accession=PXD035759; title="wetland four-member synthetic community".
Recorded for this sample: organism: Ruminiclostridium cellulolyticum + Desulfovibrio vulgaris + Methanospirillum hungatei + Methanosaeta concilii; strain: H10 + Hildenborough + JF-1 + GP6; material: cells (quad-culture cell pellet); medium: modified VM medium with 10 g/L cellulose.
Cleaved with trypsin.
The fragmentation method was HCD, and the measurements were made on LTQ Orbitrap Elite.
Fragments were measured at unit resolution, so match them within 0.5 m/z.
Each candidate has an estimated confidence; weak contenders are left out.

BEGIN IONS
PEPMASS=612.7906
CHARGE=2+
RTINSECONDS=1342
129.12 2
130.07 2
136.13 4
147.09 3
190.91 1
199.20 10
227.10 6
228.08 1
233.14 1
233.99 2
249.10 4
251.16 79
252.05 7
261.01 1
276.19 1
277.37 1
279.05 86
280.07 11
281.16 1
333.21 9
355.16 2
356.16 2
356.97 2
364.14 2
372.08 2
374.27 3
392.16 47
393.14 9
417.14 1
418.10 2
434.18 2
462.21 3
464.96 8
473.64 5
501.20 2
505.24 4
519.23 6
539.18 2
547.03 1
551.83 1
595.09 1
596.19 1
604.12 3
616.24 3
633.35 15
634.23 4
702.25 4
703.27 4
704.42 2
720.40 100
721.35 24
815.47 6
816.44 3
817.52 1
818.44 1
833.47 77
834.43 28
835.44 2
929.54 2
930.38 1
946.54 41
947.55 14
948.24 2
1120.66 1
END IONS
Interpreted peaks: 147.09 [y(1) +K], 276.19 [y(2) +E], 333.21 [y(3) +G], 462.21 [y(4) +E], 519.23 [y(5) +G], 633.35 [y(6) +N], 720.40 [y(7) +S], 833.47 [y(8) +L], 946.54 [y(9) +L], 279.05 [b(2) +DY], 392.16 [b(3) +L], 505.24 [b(4) +L], 616.24 [y(6)-NH3], 702.25 [y(7)-H2O], 815.47 [y(8)-H2O], 464.96 [y(9)-H2O(2+)], 374.27 [b(3)-H2O], 251.16 [a(2)], 136.13 [imm. Y], 393.14 [b(3) 13C], 634.23 [y(6) 13C], 721.35 [y(7) 13C], 834.43 [y(8) 13C], 947.55 [y(9) 13C]
Proposed sequence: DYLLSNGEGEK
Match probability: 0.99
PTMs: none
Molecular formula: C52H81N13O21
Bond coverage: 9 of 10
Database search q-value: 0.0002
Order not fixed by the main ion series: D1-Y2